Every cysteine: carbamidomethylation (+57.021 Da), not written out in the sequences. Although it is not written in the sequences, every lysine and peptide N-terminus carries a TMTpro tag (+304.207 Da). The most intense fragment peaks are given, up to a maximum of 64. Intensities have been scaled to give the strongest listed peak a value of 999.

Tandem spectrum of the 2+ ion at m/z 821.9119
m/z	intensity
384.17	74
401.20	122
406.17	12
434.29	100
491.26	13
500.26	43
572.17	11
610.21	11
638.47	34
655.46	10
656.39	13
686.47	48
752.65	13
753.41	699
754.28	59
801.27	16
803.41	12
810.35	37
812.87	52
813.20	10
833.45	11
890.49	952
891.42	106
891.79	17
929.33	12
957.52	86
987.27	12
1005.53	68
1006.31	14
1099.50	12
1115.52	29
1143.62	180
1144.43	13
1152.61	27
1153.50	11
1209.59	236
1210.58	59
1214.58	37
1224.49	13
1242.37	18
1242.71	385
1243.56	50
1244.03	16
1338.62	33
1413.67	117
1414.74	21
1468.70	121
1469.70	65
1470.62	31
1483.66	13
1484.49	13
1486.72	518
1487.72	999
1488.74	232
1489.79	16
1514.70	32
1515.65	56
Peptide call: EGFDGFWVPER (0.99)
Molecular formula: C71[13C]7H108N16[15N]2O21
Theoretical neutral mass: 1641.8112 Da
Explained intensity: 61%
Bonds covered: 9 of 10
Protein match: Oxidoreductase (KY5_6677, A0A291QJS7)
Protein positions: 34-44
Organism: Streptomyces formicae
Measured neutral mass: 1641.809 Da
Order not shown by the fragments: P9-E10
Fragment annotation:
y3: 401.20
y4: 500.26
y5: 686.47
y7: 890.49
y8: 1005.53
y9: 1152.61
y10: 1209.59
b1: 434.29
b3: 638.47
b4: 753.41
b5: 810.35
b6: 957.52
b7: 1143.62
b8: 1242.71
b10: 1468.70
y3-NH3: 384.17
a7: 1115.52
a8: 1214.58
prec-H2O^2+: 812.87
b4 M+1: 754.28
y7 M+1: 891.42
b7 M+1: 1144.43
y9 M+1: 1153.50
y10 M+1: 1210.58
b8 M+1: 1243.56
b10 M+1: 1469.70

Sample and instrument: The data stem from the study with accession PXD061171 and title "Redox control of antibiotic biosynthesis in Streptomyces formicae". The sample derives from Streptomyces formicae. Recorded for this sample: material: whole-cell biomass; medium: SFM agar; time: 5 days growth. enzyme=trypsin. Run on Orbitrap Eclipse, fragmented with CID. Low-resolution MS/MS; allow 0.5 m/z on fragment masses.